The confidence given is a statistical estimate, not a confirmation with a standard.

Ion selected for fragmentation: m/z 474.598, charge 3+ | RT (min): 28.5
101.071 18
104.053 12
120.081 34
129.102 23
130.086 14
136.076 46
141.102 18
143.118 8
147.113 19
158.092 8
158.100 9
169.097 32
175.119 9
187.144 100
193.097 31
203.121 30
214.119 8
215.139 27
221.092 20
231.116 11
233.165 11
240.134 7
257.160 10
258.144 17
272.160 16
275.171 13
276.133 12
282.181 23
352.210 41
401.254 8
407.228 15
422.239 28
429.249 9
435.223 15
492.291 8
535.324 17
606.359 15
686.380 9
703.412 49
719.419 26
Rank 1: TLGYVNAPALFQK (prob. 99%)
Modifications: none; Elemental formula: C67H104N16O18; Backbone bonds with an ion: 9 of 12; Organism: Acetivibrio thermocellus; Neutral mass: 1420.772 Da; Residues whose order the peaks leave open: T1-L2, V5-A7
Fragment annotation:
101.071 18 imm. Q
104.053 12 ?
120.081 34 imm. F
129.102 23 y1-H2O+
130.086 14 y1-NH3+
136.076 46 imm. Y
141.102 18 AP-CO internal
143.118 8 ?
147.113 19 y1+
158.092 8 ?
158.100 9 ?
169.097 32 AP internal
175.119 9 ?
187.144 100 a2+
193.097 31 GY-CO internal
203.121 30 ?
214.119 8 VN internal
215.139 27 b2+
221.092 20 GY internal
231.116 11 ?
233.165 11 ?
240.134 7 APA internal
257.160 10 y2-H2O+
258.144 17 y2-NH3+
272.160 16 b3+
275.171 13 y2+
276.133 12 FQ internal
282.181 23 PAL internal
352.210 41 y6++
401.254 8 ?
407.228 15 a4+
422.239 28 y3+
429.249 9 PALF internal
435.223 15 b4+
492.291 8 ?
535.324 17 y4+
606.359 15 y5+
686.380 9 y6-NH3+
703.412 49 y6+
719.419 26 ?

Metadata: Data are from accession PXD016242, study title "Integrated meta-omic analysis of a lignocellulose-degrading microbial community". Sample details: organism: SEM1b microbial consortium (Ruminiclostridium thermocellum, Coprothermobacter proteolyticus, Methanothermobacter thermautotrophicus and others); material: cells from culture; medium: spruce cellulose medium; time: 18 h. Protease used: trypsin. Spectra were acquired by HCD fragmentation; the instrument was Q Exactive.